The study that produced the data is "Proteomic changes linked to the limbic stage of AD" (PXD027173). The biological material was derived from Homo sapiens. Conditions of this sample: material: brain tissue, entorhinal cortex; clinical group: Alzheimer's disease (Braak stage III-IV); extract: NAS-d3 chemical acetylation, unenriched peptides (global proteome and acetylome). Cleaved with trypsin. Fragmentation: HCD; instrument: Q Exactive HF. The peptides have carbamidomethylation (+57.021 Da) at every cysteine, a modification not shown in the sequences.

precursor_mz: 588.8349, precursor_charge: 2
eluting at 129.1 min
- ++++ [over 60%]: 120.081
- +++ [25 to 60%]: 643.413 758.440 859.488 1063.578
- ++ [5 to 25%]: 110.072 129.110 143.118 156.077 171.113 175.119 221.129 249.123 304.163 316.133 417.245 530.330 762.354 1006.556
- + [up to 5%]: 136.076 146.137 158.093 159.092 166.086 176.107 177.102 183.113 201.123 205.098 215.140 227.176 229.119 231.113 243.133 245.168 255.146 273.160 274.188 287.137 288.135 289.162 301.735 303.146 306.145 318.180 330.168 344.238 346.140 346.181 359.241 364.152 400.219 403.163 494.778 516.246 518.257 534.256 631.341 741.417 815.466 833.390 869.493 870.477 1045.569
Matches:
#1 LGFTDILLER (99%)
Modifications: none
Molecular formula: C54H89N13O16
Explained intensity: 76%
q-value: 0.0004
Source protein: Glutamate receptor 3 (GRIA3, P42263)
Species: Homo sapiens
Peptide ends: one end was not made by the enzyme
Stretches of unproven order: none
Fragment assignments: 120.081 (imm. F); 143.118 (a2+); 158.093 (y1-NH3+); 171.113 (b2+); 175.119 (y1+); 177.102 (internal GF-CO); 201.123 (internal DI-CO); 205.098 (internal GF); 215.140 (internal LE-CO); 221.129 (internal FT-CO); 227.176 (internal IL); 229.119 (internal DI); 231.113 (internal FT-H2O); 243.133 (internal LE); 249.123 (internal FT); 287.137 (y2-NH3+); 288.135 (internal GFT-H2O); 304.163 (y2+); 306.145 (internal GFT); 318.180 (b3+); 330.168 (internal TDI); 346.140 (internal FTD-H2O); 364.152 (internal FTD); 400.219 (y3-NH3+); 417.245 (y3+); 494.778 (y8-H2O++); 516.246 (b5-H2O+); 530.330 (y4+); 534.256 (b5+); 643.413 (y5+); 741.417 (y6-NH3+); 758.440 (y6+); 859.488 (y7+); 1006.556 (y8+); 1045.569 (y9-H2O+); 1063.578 (y9+)